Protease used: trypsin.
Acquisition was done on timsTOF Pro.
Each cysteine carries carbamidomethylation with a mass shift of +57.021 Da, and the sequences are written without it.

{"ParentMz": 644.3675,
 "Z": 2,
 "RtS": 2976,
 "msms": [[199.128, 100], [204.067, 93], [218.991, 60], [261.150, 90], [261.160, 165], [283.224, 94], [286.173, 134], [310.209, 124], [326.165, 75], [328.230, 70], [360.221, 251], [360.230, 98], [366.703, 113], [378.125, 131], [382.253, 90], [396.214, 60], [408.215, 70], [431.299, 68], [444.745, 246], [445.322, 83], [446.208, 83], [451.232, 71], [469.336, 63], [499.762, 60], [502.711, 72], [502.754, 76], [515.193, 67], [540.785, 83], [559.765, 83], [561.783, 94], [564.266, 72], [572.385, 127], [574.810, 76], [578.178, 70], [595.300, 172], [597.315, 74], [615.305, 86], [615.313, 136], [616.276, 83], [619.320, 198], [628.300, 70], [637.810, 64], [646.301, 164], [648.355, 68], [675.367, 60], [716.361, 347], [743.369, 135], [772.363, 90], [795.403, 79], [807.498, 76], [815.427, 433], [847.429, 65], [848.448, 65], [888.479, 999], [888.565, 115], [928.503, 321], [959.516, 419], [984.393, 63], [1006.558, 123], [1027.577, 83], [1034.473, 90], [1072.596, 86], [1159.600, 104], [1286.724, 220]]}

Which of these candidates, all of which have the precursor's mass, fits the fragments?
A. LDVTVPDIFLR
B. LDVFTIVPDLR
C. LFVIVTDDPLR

Answer: C
Matched b and y fragment ions: 0 for A, 0 for B and 9 for C.

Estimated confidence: secure
Ions assigned: y(5) at 615.313, y(6) at 716.361, y(7) at 815.427, y(7)++ at 408.215, y(8) at 928.503, y(9) at 1027.577, b(2) at 261.160, b(3) at 360.230, b(5) at 572.385